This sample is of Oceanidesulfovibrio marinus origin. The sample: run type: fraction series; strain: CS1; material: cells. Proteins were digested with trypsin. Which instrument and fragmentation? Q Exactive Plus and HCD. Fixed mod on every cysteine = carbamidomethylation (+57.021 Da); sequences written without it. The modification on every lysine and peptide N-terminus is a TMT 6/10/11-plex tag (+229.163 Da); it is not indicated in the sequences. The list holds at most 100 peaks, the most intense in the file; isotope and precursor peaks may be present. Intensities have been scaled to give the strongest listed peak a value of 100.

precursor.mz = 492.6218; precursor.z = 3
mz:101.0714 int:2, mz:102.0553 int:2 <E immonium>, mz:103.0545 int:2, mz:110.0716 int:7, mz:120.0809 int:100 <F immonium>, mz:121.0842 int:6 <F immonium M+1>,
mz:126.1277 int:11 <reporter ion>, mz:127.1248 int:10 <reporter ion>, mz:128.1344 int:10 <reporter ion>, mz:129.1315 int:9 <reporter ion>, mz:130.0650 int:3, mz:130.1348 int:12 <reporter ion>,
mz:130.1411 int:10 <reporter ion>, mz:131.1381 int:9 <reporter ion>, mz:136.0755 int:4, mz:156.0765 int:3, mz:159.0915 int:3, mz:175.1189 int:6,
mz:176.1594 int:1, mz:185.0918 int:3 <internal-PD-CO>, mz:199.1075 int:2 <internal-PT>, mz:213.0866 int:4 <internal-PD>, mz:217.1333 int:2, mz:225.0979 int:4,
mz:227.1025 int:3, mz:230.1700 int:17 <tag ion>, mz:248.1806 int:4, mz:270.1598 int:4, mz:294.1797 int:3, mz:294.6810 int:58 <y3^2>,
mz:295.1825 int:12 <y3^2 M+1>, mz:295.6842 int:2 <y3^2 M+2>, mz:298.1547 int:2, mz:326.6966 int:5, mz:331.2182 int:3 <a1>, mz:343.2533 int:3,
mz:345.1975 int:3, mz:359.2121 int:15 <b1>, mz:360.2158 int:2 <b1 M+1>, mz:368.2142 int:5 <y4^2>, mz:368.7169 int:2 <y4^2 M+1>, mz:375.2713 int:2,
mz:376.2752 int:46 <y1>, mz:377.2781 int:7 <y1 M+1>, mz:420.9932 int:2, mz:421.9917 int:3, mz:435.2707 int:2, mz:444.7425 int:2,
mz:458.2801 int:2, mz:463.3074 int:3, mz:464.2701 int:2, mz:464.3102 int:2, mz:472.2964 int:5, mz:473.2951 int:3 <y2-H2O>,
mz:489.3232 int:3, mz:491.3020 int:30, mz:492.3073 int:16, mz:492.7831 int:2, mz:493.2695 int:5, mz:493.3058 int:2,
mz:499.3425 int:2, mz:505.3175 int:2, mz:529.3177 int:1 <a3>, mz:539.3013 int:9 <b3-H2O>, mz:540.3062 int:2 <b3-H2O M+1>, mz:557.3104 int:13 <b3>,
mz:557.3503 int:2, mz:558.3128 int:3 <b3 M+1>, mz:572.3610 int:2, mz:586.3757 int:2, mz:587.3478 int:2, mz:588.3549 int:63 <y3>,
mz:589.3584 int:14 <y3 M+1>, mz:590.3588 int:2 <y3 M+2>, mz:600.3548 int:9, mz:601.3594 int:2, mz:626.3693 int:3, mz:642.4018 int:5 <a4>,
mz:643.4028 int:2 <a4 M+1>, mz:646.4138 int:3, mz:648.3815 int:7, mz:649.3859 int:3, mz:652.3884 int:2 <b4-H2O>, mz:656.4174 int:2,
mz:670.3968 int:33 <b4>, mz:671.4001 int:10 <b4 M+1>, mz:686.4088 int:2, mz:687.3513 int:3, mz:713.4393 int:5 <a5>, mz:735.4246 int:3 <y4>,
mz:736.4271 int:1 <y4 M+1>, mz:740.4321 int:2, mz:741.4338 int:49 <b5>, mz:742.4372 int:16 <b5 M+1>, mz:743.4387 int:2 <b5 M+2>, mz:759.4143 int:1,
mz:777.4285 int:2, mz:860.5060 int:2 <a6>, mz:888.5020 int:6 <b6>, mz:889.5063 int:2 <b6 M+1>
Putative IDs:
#1 EPTLAFPDK (99%)
Error: -0.1 ppm | Matched intensity: 76% | Backbone bonds with an ion: 6 of 8 | Organism: Oceanidesulfovibrio marinus | Measured neutral mass: 1474.844 Da